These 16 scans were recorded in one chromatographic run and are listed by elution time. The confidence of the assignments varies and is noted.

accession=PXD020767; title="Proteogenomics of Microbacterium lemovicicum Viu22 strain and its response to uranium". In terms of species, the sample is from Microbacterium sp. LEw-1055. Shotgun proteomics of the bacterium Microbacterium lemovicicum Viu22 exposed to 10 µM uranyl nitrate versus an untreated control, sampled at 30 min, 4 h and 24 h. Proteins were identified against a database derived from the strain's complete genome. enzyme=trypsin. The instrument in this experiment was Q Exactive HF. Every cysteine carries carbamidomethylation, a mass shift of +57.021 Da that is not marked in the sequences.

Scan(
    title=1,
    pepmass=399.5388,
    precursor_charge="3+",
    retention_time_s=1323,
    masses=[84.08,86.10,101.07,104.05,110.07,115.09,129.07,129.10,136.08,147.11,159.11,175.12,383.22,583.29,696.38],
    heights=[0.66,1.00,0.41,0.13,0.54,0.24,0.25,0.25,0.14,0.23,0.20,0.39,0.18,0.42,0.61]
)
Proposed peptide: AGDASVLAEHAR
Assignment confidence: fairly confident, 90%
Formula: C49H81N17O18 | Backbone bonds with an ion: 5 of 11 | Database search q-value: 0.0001
Assignments: 86.10 imm(L/I); 101.07 a2; 110.07 imm(H); 129.07 b2; 175.12 y1; 383.22 y3; 583.29 y5; 696.38 y6

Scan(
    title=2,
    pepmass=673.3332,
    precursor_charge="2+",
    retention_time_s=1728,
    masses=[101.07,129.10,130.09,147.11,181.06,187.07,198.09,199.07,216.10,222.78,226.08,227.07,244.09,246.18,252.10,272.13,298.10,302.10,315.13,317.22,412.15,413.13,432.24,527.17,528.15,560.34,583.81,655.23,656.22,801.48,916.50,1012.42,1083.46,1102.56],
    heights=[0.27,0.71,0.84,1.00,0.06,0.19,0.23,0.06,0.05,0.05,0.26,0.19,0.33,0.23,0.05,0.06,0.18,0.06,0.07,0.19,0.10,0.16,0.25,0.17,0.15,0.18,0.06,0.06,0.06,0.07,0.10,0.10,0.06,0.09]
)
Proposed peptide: QDADDQLKDAVK
Assignment confidence: confident, 99%
Formula: C55H92N16O23 | Backbone bonds with an ion: 9 of 11 | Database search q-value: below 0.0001
Assignments: 101.07 a1; 129.10 y1-H2O; 130.09 y1-NH3; 147.11 y1; 187.07 internal DA; 216.10 a2; 226.08 b2-H2O; 227.07 b2-NH3; 244.09 b2; 246.18 y2; 298.10 b3-NH3; 302.10 internal DAD; 315.13 b3; 317.22 y3; 412.15 b4-H2O; 413.13 b4-NH3; 432.24 y4; 527.17 b5-H2O; 528.15 b5-NH3; 560.34 y5; 655.23 b6-H2O; 656.22 b6-NH3; 801.48 y7; 916.50 y8; 1012.42 b9-NH3; 1083.46 b10-NH3; 1102.56 y10

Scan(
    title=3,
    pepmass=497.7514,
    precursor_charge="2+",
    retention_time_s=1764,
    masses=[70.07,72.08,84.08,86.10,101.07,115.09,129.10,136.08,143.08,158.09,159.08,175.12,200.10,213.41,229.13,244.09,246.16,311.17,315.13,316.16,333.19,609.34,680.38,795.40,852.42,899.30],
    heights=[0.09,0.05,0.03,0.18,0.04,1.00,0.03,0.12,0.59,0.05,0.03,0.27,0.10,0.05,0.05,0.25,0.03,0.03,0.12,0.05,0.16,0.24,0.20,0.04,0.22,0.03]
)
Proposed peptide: AAGDALYSAR
Assignment confidence: confident, 99%
Formula: C42H67N13O15 | Backbone bonds with an ion: 7 of 9 | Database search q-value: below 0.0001
Assignments: 86.10 imm(L/I); 115.09 a2; 136.08 imm(Y); 143.08 b2; 158.09 y1-NH3; 159.08 internal SA; 175.12 y1; 200.10 b3; 229.13 y2-NH3; 244.09 internal AGD; 246.16 y2; 315.13 b4; 316.16 y3-NH3; 333.19 y3; 609.34 y5; 680.38 y6; 795.40 y7; 852.42 y8

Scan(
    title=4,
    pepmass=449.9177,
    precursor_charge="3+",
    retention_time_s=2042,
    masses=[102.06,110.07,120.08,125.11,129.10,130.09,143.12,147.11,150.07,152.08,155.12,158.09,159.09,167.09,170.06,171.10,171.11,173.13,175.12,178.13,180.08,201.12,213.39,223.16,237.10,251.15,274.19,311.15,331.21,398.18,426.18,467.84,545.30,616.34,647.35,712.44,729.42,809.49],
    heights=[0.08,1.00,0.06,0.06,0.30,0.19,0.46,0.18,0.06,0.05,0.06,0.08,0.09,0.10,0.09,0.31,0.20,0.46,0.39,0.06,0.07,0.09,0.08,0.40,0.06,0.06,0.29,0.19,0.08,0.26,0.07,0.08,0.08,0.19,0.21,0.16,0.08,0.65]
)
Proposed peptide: LSGSGHPPLVEVR
Assignment confidence: fairly confident, 90%
Formula: C59H98N18O18 | Backbone bonds with an ion: 5 of 12 | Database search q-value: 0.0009
Assignments: 102.06 imm(E); 110.07 imm(H); 158.09 y1-NH3; 173.13 a2; 175.12 y1; 201.12 b2; 274.19 y2; 712.44 y6; 809.49 y7

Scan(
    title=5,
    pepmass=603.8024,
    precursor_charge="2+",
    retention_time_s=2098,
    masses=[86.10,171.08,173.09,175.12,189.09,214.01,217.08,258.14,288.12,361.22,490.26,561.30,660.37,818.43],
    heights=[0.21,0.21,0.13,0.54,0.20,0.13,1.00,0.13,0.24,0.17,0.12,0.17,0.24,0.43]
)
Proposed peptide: TDATSAVAESVR
Assignment confidence: confident, 99%
Formula: C48H83N15O21 | Backbone bonds with an ion: 8 of 11 | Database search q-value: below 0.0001
Assignments: 173.09 internal AT; 175.12 y1; 189.09 a2; 217.08 b2; 258.14 internal SAV; 288.12 b3; 361.22 y3; 490.26 y4; 561.30 y5; 660.37 y6; 818.43 y8

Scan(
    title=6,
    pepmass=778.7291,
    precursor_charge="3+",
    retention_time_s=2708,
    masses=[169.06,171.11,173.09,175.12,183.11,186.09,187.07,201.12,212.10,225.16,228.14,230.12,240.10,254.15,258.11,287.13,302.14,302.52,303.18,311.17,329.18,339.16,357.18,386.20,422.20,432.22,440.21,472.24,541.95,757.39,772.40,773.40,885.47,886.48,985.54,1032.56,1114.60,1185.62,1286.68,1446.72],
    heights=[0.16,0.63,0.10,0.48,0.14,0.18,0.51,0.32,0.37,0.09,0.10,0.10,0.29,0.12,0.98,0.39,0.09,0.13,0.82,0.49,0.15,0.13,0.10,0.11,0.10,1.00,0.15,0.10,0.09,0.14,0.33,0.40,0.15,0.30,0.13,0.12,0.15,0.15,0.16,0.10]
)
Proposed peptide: EGAVTGQVEPGAEPVRPIDEQR
Assignment confidence: fairly confident, 90%
Formula: C98H160N30O36 | Backbone bonds with an ion: 7 of 21 | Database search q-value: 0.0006
Assignments: 169.06 b2-H2O; 171.11 internal AV; 175.12 y1; 183.11 internal VT-H2O; 186.09 internal GQ; 187.07 b2; 201.12 internal VT; 228.14 internal QV; 230.12 a3; 240.10 b3-H2O; 258.11 b3; 287.13 internal TGQ; 303.18 y2; 329.18 a4; 339.16 b4-H2O; 357.18 b4; 386.20 internal VTGQ; 432.22 y3; 440.21 b5-H2O; 757.39 y6; 885.47 b18-H2O++

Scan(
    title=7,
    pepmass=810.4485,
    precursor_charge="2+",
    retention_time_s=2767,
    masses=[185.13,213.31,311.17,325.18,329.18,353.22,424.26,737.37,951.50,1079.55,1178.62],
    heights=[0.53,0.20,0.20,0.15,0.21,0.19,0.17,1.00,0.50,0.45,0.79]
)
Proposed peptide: IAASVVQTLPEAHAGR
Assignment confidence: fairly confident, 90%
Formula: C70H118N22O22 | Backbone bonds with an ion: 5 of 15 | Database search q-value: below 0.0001
Assignments: 185.13 b2; 311.17 internal VQT-H2O; 325.18 b4-H2O; 329.18 internal VQT; 424.26 b5-H2O; 737.37 y7; 951.50 y9; 1079.55 y10; 1178.62 y11

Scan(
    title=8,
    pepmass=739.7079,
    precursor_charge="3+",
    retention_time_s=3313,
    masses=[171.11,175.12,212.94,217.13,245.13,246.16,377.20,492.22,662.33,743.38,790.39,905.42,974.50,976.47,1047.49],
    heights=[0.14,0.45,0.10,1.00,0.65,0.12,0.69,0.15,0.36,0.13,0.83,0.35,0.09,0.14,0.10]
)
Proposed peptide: AVPFIGRGDKEAADGAAVDAMR
Assignment confidence: fairly confident, 90%
Formula: C94H153N29O31S | Backbone bonds with an ion: 8 of 21 | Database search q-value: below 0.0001
Assignments: 171.11 b2; 175.12 y1; 217.13 internal PF-CO; 245.13 internal PF; 377.20 y3; 492.22 y4; 662.33 y6; 790.39 y8; 905.42 y9; 1047.49 y11

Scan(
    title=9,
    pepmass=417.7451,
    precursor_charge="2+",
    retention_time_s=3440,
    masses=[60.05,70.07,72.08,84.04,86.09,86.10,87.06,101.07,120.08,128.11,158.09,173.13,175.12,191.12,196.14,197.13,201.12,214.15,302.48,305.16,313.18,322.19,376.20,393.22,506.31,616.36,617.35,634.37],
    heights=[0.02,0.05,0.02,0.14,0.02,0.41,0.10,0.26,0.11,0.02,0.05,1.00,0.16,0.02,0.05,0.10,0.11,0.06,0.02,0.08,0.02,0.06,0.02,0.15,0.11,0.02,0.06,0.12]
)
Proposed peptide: SLQLAFR
Assignment confidence: confident, 99%
Formula: C38H63N11O10 | Backbone bonds with an ion: 5 of 6 | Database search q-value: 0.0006
Assignments: 60.05 a1; 84.04 imm(Q-NH3); 86.10 imm(L/I); 101.07 imm(Q); 120.08 imm(F); 158.09 y1-NH3; 173.13 a2; 175.12 y1; 201.12 b2; 305.16 y2-NH3; 322.19 y2; 376.20 y3-NH3; 393.22 y3; 506.31 y4; 617.35 y5-NH3; 634.37 y5

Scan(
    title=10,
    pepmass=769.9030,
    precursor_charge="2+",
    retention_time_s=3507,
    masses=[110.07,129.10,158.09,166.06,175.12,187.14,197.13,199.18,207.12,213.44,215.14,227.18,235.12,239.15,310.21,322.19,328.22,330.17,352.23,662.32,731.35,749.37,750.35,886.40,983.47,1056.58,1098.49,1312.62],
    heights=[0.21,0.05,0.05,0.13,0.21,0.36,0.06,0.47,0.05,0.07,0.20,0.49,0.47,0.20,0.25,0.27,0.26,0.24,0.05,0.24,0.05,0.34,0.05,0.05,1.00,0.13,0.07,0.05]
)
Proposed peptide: LLTIDPHSPNEFR
Assignment confidence: confident, 99%
Formula: C69H107N19O21 | Backbone bonds with an ion: 8 of 12 | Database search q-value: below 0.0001
Assignments: 110.07 imm(H); 158.09 y1-NH3; 175.12 y1; 187.14 internal LT-CO; 197.13 internal LT-H2O; 199.18 a2; 207.12 internal PH-CO; 215.14 internal LT; 227.18 b2; 235.12 internal PH; 310.21 b3-H2O; 322.19 y2; 328.22 b3; 330.17 internal TID; 662.32 y5; 731.35 y6-H2O; 749.37 y6; 983.47 y8; 1098.49 y9; 1312.62 y11

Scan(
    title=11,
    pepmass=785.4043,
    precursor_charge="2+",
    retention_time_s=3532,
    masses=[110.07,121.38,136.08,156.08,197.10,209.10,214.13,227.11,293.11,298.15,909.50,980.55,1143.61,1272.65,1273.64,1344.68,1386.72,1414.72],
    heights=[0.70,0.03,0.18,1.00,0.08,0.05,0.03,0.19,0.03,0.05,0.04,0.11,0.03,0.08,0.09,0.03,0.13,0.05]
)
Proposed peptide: GRVPASVIEAYEAAH
Assignment confidence: confident, 99%
Formula: C69H108N20O22 | Backbone bonds with an ion: 7 of 14 | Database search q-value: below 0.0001
Assignments: 110.07 imm(H); 136.08 imm(Y); 156.08 y1; 197.10 b2-NH3; 209.10 y2-H2O; 214.13 b2; 227.11 y2; 293.11 internal YE; 298.15 y3; 909.50 b9; 980.55 b10; 1143.61 b11; 1272.65 b12; 1386.72 a14; 1414.72 b14

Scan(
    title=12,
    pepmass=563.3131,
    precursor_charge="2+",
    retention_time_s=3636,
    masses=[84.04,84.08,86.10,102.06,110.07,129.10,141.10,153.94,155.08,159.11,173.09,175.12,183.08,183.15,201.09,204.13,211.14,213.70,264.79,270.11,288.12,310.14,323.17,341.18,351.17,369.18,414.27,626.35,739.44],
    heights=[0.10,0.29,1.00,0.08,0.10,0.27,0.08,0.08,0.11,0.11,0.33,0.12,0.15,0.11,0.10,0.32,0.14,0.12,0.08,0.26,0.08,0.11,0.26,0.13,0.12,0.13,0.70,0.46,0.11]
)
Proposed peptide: EASVIPDPIGK
Assignment confidence: confident, 99%
Formula: C50H84N12O17 | Backbone bonds with an ion: 6 of 10 | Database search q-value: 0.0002
Assignments: 84.04 imm(E-H2O); 84.08 imm(K-NH3); 86.10 imm(L/I); 102.06 a1; 129.10 y1-H2O; 173.09 a2; 183.08 b2-H2O; 183.15 internal IP-CO; 201.09 b2; 204.13 y2; 211.14 internal IP; 270.11 b3-H2O; 288.12 b3; 310.14 internal PDP; 369.18 b4-H2O; 414.27 y4; 626.35 y6; 739.44 y7

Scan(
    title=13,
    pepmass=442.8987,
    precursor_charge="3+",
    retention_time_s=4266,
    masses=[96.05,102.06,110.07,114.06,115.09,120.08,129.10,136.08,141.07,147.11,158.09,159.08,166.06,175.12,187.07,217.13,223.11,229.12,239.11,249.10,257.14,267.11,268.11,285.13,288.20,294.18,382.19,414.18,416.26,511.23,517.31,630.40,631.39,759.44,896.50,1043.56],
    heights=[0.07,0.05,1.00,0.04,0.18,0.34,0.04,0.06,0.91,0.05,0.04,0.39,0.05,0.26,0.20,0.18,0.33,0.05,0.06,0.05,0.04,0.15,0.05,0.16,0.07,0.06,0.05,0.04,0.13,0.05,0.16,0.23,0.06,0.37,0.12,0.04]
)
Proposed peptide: ADPFHELTQLR
Assignment confidence: confident, 99%
Formula: C59H91N17O18 | Backbone bonds with an ion: 9 of 10 | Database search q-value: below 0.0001
Assignments: 102.06 imm(E); 110.07 imm(H); 120.08 imm(F); 158.09 y1-NH3; 159.08 a2; 175.12 y1; 187.07 b2; 239.11 internal HE-CO; 249.10 internal HE-H2O; 257.14 internal FH-CO; 267.11 internal HE; 285.13 internal FH; 288.20 y2; 382.19 internal PFH; 414.18 internal FHE; 416.26 y3; 511.23 internal PFHE; 517.31 y4; 630.40 y5; 759.44 y6; 896.50 y7; 1043.56 y8

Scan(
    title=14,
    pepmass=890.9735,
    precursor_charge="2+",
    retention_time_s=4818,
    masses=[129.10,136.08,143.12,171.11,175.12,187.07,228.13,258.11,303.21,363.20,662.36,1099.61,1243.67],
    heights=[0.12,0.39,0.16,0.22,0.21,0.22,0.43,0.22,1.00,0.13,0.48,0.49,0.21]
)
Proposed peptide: AVGYFGSPLAGVPFDKR
Assignment confidence: fairly confident, 90%
Formula: C84H125N21O22 | Backbone bonds with an ion: 7 of 16 | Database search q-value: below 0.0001
Assignments: 136.08 imm(Y); 143.12 a2; 171.11 b2; 175.12 y1; 228.13 b3; 303.21 y2; 662.36 y5; 1099.61 y10; 1243.67 y12

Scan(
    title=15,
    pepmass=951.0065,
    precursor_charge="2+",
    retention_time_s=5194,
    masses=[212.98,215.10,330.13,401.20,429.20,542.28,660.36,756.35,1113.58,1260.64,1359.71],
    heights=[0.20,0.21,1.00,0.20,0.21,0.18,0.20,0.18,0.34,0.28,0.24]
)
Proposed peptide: VDDVIVFPQLDKDELR
Assignment confidence: fairly confident, 90%
Formula: C85H137N21O28 | Backbone bonds with an ion: 7 of 15 | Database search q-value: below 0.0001
Assignments: 215.10 b2; 330.13 b3; 401.20 a4; 429.20 b4; 542.28 b5; 660.36 y5; 1113.58 y9; 1260.64 y10; 1359.71 y11

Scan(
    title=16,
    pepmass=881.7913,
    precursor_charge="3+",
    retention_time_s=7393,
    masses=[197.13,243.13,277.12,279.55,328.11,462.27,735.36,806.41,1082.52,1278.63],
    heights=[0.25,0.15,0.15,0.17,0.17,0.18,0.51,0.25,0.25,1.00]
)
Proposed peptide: LEAGVLPDDIASALPVFEAGTDVSTR
Assignment confidence: tentative, 60%
Assignments: 197.13 internal PV; 243.13 b2; 277.12 internal FE; 328.11 internal PDD; 462.27 y4; 735.36 y7; 806.41 y8; 1082.52 y10; 1278.63 y12